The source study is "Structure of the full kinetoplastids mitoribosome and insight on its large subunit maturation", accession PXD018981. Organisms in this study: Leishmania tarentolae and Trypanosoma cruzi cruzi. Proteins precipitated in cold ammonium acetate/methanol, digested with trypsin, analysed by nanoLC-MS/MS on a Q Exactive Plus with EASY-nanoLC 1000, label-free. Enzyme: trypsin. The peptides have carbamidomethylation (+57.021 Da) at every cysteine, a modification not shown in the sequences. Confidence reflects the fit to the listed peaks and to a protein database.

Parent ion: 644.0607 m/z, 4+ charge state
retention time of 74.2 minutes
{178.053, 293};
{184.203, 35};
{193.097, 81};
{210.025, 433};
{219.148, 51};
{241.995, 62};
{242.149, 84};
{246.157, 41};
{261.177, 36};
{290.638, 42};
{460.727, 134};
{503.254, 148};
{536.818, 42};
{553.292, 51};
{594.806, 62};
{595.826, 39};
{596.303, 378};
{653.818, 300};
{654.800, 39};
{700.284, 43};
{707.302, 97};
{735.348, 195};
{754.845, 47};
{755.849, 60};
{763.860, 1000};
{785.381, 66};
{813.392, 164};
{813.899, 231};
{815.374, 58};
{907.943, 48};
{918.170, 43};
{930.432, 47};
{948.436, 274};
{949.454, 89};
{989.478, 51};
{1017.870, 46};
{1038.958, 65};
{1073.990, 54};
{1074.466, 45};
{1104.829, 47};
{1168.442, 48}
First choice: IQGKADDGYVGYDSVPYHRYNR (good)
Modified residues: none; Calculated mass: 2572.2095 Da; Precursor error: +1.6 ppm; Backbone bonds with an ion: 9 of 21; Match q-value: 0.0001
Annotation: y7++ (503.254), y9++ (596.303), y10++ (653.818), y11++ (735.348), y12++ (763.860), y13++ (813.392), y18++ (1073.990), b2+ (242.149), b8+ (785.381), b9+ (948.436), y12-H2O++ (754.845), b9-H2O+ (930.432), y13++ isotope (813.899)